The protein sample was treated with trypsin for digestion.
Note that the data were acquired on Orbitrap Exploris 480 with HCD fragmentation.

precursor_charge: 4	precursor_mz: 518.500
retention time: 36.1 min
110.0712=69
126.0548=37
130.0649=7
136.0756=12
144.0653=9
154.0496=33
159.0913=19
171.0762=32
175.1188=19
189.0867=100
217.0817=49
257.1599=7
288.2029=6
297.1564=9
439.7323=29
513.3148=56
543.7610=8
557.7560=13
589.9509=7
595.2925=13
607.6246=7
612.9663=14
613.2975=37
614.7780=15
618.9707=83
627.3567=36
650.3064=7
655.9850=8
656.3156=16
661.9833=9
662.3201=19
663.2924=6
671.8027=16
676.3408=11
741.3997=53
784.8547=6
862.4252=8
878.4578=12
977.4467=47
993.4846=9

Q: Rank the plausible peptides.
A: SEAGRVEYWDHNNPQIR [99%]

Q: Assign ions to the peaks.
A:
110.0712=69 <immonium H>
126.0548=37 <?>
130.0649=7 <?>
136.0756=12 <immonium Y>
144.0653=9 <?>
154.0496=33 <?>
159.0913=19 <immonium W>
171.0762=32 <?>
175.1188=19 <y(1)>
189.0867=100 <a(2)>
217.0817=49 <b(2)>
257.1599=7 <y(4)^2>
288.2029=6 <y(2)>
297.1564=9 <?>
439.7323=29 <y(7)^2>
513.3148=56 <y(4)>
543.7610=8 <?>
557.7560=13 <?>
589.9509=7 <?>
595.2925=13 <y(14)^3>
607.6246=7 <?>
612.9663=14 <?>
613.2975=37 <?>
614.7780=15 <?>
618.9707=83 <y(15)^3>
627.3567=36 <y(5)>
650.3064=7 <?>
655.9850=8 <?>
656.3156=16 <?>
661.9833=9 <y(16)^3>
662.3201=19 <y(16)^3 iso1>
663.2924=6 <?>
671.8027=16 <?>
676.3408=11 <?>
741.3997=53 <y(6)>
784.8547=6 <?>
862.4252=8 <?>
878.4578=12 <y(7)>
977.4467=47 <?>
993.4846=9 <y(8)>

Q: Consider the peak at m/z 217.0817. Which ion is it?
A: For m/z 217.0817, the assignment is b(2): the first 2 residues (SE), charge 1+.

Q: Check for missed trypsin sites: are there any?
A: 1 missed, following R5.

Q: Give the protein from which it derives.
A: Cruciferin CRU1 (CRU1, P33525, Brassica napus), residues 53 to 69 (other genes whose proteins hold it: 6).

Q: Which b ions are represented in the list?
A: b2.